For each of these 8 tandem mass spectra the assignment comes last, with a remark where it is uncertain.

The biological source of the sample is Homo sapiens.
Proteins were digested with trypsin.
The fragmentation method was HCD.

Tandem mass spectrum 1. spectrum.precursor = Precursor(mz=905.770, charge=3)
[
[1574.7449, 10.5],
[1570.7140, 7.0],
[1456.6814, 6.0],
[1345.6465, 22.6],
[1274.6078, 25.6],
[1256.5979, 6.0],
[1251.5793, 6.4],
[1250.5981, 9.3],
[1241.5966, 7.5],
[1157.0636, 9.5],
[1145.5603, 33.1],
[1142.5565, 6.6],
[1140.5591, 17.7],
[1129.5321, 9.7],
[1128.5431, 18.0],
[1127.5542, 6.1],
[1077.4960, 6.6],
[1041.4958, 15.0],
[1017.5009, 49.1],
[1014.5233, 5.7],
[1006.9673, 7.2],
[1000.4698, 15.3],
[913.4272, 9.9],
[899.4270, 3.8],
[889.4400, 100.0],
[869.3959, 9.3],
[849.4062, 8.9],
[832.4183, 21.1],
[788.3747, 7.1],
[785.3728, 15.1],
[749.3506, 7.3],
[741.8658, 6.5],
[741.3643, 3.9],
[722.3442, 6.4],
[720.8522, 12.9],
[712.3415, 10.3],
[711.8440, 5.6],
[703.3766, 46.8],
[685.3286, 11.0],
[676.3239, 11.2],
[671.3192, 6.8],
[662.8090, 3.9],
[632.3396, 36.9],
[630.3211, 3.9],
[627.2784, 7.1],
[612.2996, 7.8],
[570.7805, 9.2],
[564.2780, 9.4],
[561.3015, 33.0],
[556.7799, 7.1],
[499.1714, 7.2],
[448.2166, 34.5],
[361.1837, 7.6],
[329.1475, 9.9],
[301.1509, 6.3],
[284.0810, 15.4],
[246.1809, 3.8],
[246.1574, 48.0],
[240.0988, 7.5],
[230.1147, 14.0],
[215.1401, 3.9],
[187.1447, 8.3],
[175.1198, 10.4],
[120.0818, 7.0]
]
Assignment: (carb)-C(cam)QRAKLEAAVAEAEQQGEAALSDAR
Estimated confidence: 90%
Formula: C109H183N37O42S
Bonds covered: 13 of 24
Precursor neutral mass: 2714.288 Da
Order taken from the database: C1-E12
Ion assignments:
| m/z | ion |
|---|---|
| 175.12 | y1 |
| 246.16 | y2 |
| 361.18 | y3 |
| 448.22 | y4 |
| 561.30 | y5 |
| 632.34 | y6 |
| 703.38 | y7 |
| 832.42 | y8 |
| 889.44 | y9 |
| 1017.50 | y10 |
| 1145.56 | y11 |
| 1274.61 | y12 |
| 1345.65 | y13 |
| 1000.47 | y10-NH3 |
| 1127.55 | y11-H2O |
| 1128.54 | y11-NH3 |
| 564.28 | y11-H2O++ |
| 1256.60 | y12-H2O |
| 1456.68 | y14-H2O |
| 849.41 | y17-H2O++ |
| 329.15 | int. AEQ |

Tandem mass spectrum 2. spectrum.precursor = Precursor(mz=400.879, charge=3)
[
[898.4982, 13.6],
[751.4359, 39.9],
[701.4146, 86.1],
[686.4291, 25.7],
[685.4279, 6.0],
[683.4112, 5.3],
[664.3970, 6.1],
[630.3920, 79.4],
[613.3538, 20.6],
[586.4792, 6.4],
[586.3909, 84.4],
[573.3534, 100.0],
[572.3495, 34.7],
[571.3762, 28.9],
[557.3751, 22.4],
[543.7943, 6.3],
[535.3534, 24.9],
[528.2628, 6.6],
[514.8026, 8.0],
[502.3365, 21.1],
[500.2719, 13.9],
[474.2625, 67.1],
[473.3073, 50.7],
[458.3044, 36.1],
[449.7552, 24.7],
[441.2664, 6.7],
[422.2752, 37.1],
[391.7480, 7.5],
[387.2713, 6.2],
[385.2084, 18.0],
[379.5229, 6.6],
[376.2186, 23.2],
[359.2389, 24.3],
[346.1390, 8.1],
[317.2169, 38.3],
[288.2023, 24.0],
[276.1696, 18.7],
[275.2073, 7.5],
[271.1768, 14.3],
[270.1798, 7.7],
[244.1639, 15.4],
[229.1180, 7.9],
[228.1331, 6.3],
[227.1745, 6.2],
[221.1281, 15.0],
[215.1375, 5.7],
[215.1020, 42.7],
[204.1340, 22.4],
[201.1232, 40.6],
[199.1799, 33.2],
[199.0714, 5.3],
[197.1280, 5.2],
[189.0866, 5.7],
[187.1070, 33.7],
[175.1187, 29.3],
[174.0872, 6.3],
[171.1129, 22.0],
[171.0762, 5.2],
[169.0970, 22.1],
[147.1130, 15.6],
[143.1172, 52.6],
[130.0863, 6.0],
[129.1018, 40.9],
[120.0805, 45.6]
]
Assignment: NSTFSEIFKK
Estimated confidence: 90%
Formula: C55H85N13O17
Bonds covered: 9 of 9
Precursor neutral mass: 1199.615 Da
Order taken from the database: none
Ion assignments:
| m/z | ion |
|---|---|
| 147.11 | y1 |
| 275.21 | y2 |
| 422.28 | y3 |
| 535.35 | y4 |
| 664.40 | y5 |
| 751.44 | y6 |
| 376.22 | y6++ |
| 898.50 | y7 |
| 449.76 | y7++ |
| 500.27 | y8++ |
| 543.79 | y9++ |
| 129.10 | y1-H2O |
| 130.09 | y1-NH3 |
| 174.09 | a2 |
| 120.08 | imm F |

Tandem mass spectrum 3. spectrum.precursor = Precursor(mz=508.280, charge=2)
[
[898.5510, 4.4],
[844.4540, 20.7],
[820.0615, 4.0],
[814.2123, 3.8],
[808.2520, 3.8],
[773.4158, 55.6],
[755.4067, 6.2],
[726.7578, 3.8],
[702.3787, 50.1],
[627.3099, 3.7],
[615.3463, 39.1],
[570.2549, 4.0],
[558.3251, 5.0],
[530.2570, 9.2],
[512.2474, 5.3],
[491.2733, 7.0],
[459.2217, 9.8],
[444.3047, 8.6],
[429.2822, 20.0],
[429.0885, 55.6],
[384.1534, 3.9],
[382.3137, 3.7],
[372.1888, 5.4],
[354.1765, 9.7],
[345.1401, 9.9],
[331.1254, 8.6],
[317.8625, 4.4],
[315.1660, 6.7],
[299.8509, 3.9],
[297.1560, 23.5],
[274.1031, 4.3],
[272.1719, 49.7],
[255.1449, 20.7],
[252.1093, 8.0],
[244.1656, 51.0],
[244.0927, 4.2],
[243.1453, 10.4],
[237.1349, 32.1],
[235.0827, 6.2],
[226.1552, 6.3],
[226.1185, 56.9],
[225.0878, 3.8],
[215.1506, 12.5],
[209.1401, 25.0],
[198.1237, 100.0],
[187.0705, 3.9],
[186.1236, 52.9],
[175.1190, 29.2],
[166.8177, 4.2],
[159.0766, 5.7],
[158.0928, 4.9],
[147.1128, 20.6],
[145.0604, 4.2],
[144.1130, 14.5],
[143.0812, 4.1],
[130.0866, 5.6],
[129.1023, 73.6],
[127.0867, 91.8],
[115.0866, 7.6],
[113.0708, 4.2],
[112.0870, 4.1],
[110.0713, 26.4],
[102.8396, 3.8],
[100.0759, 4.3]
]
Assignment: (carb)-KAASGEGKPK
Estimated confidence: 98%
Formula: C42H74N14O15
Bonds covered: 8 of 9
Precursor neutral mass: 1014.545 Da
Order taken from the database: G7-K8
Ion assignments:
| m/z | ion |
|---|---|
| 147.11 | y1 |
| 244.17 | y2 |
| 429.28 | y4 |
| 558.33 | y5 |
| 615.35 | y6 |
| 702.38 | y7 |
| 773.42 | y8 |
| 844.45 | y9 |
| 243.15 | b2 |
| 129.10 | y1-H2O |
| 130.09 | y1-NH3 |
| 226.16 | y2-H2O |
| 755.41 | y8-H2O |
| 226.12 | b2-NH3 |
| 297.16 | b3-NH3 |
| 570.25 | b6-NH3 |
| 144.11 | a1 |
| 215.15 | a2 |
| 244.09 | int. GEG |
| 274.10 | int. SGE |
| 315.17 | int. EGK |
| 331.13 | int. SGEG |
| 345.14 | int. ASGE |
| 372.19 | int. GEGK |

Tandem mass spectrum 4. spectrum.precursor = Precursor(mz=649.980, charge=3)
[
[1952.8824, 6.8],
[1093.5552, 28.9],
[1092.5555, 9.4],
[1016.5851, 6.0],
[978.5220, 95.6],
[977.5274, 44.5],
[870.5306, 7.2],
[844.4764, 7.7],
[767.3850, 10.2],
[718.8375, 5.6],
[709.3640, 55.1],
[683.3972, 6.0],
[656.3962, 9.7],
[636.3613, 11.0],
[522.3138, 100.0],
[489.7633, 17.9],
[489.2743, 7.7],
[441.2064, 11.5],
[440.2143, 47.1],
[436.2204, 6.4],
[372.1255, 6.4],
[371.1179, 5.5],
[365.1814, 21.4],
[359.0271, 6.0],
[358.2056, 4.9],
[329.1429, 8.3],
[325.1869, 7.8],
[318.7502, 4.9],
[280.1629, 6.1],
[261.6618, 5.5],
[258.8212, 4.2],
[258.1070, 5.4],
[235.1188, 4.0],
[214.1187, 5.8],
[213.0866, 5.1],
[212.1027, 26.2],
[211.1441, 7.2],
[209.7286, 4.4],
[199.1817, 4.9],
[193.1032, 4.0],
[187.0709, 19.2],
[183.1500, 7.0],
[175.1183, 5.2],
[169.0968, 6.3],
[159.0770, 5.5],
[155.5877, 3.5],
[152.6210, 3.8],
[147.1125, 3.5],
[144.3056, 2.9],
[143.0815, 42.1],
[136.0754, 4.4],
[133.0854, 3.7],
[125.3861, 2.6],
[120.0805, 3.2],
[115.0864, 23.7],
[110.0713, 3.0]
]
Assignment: AAADSDPN(deam)LDPLMNPHIR
Estimated confidence: 90%
Could also be: AAADSDPNLDPLMN(deam)PHIR, 10%
Positional isomers that this scan does not fully resolve.
Formula: C82H130N24O29S
Bonds covered: 10 of 17
Precursor neutral mass: 1946.918 Da
Order taken from the database: S5-D6, P7-L9, P11-L12, P15-I17
Ion assignments for the leading candidate:
| m/z | ion |
|---|---|
| 175.12 | y1 |
| 522.31 | y4 |
| 261.66 | y4++ |
| 636.36 | y5 |
| 767.39 | y6 |
| 977.53 | y8 |
| 489.27 | y8++ |
| 1092.56 | y9 |
| 709.36 | y12++ |
| 143.08 | b2 |
| 214.12 | b3 |
| 329.14 | b4 |
| 115.09 | a2 |
| 159.08 | int. AD-CO |
| 183.15 | int. PL-CO |
| 187.07 | int. AD |
| 211.14 | int. PL |
| 212.10 | int. NP |
| 213.09 | int. DP |
| 235.12 | int. PH |
| 258.11 | int. AAD |
| 110.07 | imm H |

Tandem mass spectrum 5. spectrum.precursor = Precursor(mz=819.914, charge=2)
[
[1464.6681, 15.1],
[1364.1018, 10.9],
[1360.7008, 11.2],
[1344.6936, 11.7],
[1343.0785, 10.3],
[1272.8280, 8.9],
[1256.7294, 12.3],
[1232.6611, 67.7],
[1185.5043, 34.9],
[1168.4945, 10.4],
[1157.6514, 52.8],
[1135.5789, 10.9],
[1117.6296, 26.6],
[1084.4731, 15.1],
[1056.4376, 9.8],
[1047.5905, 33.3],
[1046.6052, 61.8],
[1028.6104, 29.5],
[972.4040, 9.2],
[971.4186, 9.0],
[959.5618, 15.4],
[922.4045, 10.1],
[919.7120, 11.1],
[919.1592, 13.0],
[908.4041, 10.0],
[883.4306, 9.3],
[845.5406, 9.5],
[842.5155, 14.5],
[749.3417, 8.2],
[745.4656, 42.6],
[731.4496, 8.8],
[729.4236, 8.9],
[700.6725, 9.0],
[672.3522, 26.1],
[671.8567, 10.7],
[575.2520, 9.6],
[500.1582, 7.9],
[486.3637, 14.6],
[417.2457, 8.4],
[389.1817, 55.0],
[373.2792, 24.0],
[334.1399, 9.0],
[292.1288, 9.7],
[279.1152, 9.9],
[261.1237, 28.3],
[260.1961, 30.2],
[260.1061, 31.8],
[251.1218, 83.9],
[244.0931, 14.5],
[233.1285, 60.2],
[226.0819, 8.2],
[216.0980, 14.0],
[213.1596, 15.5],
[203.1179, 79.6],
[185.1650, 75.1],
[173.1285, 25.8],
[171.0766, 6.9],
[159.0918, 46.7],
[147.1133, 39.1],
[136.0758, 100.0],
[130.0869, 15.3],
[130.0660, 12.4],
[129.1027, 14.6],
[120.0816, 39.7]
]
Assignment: FMQDASDVMQLLLK
Estimated confidence: 75%
Could also be: FMQDASN(deam)VMQLLLK, 15%
Precursor neutral mass: 1637.813 Da
Ion assignments for the leading candidate:
| m/z | ion |
|---|---|
| 147.11 | y1 |
| 260.20 | y2 |
| 373.28 | y3 |
| 486.36 | y4 |
| 745.47 | y6 |
| 959.56 | y8 |
| 1046.61 | y9 |
| 1117.63 | y10 |
| 1232.66 | y11 |
| 1360.70 | y12 |
| 279.12 | b2 |
| 129.10 | y1-H2O |
| 130.09 | y1-NH3 |
| 671.86 | y12-H2O++ |
| 672.35 | y12-NH3++ |
| 251.12 | a2 |
| 120.08 | imm F |

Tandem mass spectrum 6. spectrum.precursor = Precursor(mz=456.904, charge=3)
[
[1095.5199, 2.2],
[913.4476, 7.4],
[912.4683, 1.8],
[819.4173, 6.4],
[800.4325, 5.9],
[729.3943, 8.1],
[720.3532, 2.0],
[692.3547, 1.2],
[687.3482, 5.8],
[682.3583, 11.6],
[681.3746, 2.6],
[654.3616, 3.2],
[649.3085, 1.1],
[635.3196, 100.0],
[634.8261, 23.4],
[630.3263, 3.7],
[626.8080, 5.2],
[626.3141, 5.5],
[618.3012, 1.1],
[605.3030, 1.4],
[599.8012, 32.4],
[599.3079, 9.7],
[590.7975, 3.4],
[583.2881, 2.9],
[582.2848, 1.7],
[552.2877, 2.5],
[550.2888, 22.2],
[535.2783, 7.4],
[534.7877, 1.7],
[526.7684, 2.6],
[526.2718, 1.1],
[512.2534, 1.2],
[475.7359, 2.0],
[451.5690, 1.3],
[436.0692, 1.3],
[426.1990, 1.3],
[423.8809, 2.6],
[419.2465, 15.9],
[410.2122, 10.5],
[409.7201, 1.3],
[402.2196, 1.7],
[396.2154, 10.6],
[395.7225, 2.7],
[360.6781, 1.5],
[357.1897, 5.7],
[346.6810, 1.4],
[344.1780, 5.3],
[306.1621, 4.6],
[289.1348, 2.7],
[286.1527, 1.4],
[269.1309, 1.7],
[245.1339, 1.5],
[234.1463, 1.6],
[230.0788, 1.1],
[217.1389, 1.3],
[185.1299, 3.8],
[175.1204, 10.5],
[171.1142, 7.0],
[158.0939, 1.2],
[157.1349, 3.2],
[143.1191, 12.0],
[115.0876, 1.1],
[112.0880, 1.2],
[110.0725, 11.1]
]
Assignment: VAERPQ(deam)HMLMR
Estimated confidence: 99%
Formula: C57H97N19O16S2
Bonds covered: 9 of 10
Precursor neutral mass: 1367.690 Da
Order taken from the database: P5-Q6
Ion assignments:
| m/z | ion |
|---|---|
| 175.12 | y1 |
| 306.16 | y2 |
| 419.25 | y3 |
| 550.29 | y4 |
| 687.35 | y5 |
| 344.18 | y5++ |
| 913.45 | y7 |
| 535.28 | y8++ |
| 357.19 | y8+++ |
| 599.80 | y9++ |
| 635.32 | y10++ |
| 423.88 | y10+++ |
| 171.11 | b2 |
| 682.36 | b6 |
| 819.42 | b7 |
| 410.21 | b7++ |
| 475.74 | b8++ |
| 158.09 | y1-NH3 |
| 289.13 | y2-NH3 |
| 402.22 | y3-NH3 |
| 526.77 | y8-NH3++ |
| 590.80 | y9-H2O++ |
| 626.31 | y10-H2O++ |
| 626.81 | y10-NH3++ |
| 143.12 | a2 |
| 654.36 | a6 |
| 217.14 | int. ML-CO |
| 245.13 | int. ML |
| 286.15 | int. ER |
| 512.25 | int. ERPQ(deam) |
| 110.07 | imm H |
| 112.09 | imm R-NH3 |

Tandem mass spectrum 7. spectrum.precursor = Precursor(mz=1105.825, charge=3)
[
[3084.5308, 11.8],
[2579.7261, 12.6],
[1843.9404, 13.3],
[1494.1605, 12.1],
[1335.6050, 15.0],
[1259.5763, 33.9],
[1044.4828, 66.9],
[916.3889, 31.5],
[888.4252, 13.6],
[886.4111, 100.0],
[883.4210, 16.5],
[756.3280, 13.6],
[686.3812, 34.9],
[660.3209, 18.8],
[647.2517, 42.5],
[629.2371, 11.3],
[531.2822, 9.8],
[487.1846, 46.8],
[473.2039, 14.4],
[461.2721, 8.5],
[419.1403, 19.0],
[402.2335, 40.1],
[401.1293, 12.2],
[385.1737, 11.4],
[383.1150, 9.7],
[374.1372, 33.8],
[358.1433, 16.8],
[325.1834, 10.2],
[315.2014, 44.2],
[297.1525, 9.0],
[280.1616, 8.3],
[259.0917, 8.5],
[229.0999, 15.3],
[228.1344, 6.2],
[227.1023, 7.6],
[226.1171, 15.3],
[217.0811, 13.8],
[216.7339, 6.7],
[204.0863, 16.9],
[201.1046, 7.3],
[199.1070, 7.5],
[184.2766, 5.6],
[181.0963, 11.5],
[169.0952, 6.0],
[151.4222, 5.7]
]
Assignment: DTSDVEPTAPMEEPTVVEESQGTPEEESPAK
Estimated confidence: 90%
Formula: C137H215N33O60S
Bonds covered: 11 of 30
Precursor neutral mass: 3314.453 Da
Order taken from the database: D1-T2, S3-D4, V5-E6, P7-A9, P10-E19, S20-Q21, G22-T23, P24-E25, P29-K31
Ion assignments:
| m/z | ion |
|---|---|
| 315.20 | y3 |
| 402.23 | y4 |
| 531.28 | y5 |
| 660.32 | y6 |
| 886.41 | y8 |
| 1044.48 | y10 |
| 1259.58 | y12 |
| 217.08 | b2 |
| 419.14 | b4 |
| 647.25 | b6 |
| 916.39 | b9 |
| 401.13 | b4-H2O |
| 629.24 | b6-H2O |
| 169.10 | int. AP |
| 181.10 | int. PT-H2O |
| 199.11 | int. PT |
| 201.10 | int. PM-CO |
| 227.10 | int. EP |
| 229.10 | int. PM |
| 259.09 | int. EE |
| 358.14 | int. PME |
| 385.17 | int. GTPE |
| 487.18 | int. PMEE |

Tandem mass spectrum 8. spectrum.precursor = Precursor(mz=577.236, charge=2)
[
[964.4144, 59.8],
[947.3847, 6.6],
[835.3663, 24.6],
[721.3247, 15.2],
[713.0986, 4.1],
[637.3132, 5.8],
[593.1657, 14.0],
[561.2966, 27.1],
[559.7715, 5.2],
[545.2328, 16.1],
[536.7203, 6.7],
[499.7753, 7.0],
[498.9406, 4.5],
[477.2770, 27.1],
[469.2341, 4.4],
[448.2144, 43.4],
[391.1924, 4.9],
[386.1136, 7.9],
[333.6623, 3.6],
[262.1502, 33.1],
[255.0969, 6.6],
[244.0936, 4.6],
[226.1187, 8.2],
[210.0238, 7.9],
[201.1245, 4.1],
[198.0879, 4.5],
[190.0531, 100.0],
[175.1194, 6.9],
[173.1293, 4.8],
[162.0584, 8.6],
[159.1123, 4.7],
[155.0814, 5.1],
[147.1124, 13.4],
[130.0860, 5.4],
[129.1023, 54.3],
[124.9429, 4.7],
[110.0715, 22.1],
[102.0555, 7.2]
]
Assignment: (ac)-M(ox)ENC(cam)LGESR
Estimated confidence: 99%
Formula: C43H72N14O19S2
Bonds covered: 8 of 8
Precursor neutral mass: 1152.457 Da
Order taken from the database: none
Ion assignments:
| m/z | ion |
|---|---|
| 175.12 | y1 |
| 262.15 | y2 |
| 391.19 | y3 |
| 448.21 | y4 |
| 561.30 | y5 |
| 721.32 | y6 |
| 835.37 | y7 |
| 964.41 | y8 |
| 190.05 | b1 |
| 593.17 | b4 |
| 947.38 | y8-NH3 |
| 255.10 | b2-CH4SO |
| 162.06 | a1 |
| 545.23 | precursor-CH4SO++ |
| 244.09 | int. EN |
| 102.06 | imm E |